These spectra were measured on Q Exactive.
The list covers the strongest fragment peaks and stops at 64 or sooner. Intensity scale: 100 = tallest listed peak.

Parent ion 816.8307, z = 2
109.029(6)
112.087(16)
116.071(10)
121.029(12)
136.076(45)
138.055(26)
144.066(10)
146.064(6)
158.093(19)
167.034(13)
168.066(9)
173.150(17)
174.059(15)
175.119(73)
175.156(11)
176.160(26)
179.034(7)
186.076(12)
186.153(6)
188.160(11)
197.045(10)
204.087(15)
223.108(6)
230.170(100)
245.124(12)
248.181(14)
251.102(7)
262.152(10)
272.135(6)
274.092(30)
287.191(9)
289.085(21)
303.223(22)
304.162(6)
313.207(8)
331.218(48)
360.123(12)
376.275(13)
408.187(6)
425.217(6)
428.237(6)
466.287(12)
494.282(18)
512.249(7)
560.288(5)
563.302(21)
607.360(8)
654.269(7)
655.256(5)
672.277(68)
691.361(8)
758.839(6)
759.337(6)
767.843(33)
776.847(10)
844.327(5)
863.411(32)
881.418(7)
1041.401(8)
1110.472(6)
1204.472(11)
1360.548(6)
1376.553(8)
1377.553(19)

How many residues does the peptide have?
11 residues.

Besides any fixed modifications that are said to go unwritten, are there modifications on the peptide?
The answer is yes: a TMT 6/10/11-plex tag on the N-terminus, phosphorylation on S3 and carbamidomethylation on C7.

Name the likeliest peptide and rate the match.
(+229.16)-TYS(+79.97)QGDC(+57.02)SYSR [0.99]

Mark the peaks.
175.119 is y1, 262.152 is y2, 425.217 is y3, 512.249 is y4, 672.277 is y5, 844.327 is y7, 331.218 is b1, 494.282 is b2, 158.093 is y1-NH3, 245.124 is y2-NH3, 408.187 is y3-NH3, 654.269 is y5-H2O, 655.256 is y5-NH3, 1041.401 is y9-H3PO4, 1204.472 is y10-H3PO4, 563.302 is b3-H3PO4, 691.361 is b4-H3PO4, 863.411 is b6-H3PO4, 1110.472 is b8-H3PO4, 303.223 is a1, 466.287 is a2, 767.843 is prec-H3PO4^2, 223.108 is internal SY-CO, 251.102 is internal SY, 112.087 is Imm-R-NH3, 136.076 is Imm-Y, 230.170 is cleaved tag

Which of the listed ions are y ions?
y1, y2, y3, y4, y5 and y7.

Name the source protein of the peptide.
DnaJ homolog subfamily C member 30, mitochondrial (DNAJC30, Q96LL9), residues 37 to 47.

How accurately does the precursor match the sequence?
Calculation gives m/z 816.8318, hence an error of -1.3 ppm.